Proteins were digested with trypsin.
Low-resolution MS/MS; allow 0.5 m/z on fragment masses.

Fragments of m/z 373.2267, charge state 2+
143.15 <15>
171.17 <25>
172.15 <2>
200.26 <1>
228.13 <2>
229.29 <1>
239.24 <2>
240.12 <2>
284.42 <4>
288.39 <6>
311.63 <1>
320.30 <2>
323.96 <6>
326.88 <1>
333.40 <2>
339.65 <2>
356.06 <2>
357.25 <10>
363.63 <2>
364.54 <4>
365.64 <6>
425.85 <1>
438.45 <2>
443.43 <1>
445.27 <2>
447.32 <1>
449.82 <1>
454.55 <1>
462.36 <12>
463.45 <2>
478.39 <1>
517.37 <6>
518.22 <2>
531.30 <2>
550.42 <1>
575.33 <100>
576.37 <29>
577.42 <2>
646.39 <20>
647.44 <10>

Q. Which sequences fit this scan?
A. VAIESVK
Reliability: 0.90
Other possibilities: none in contention

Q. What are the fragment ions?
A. y5 575.33; y5 isotope 576.37; b2 171.17; y6 646.39; a2 143.15; y4 462.36; y6 isotope 647.44; y5(2+) 288.39; y6(2+) 323.96; b3 284.42; y4-NH3 445.27; y4 isotope 463.45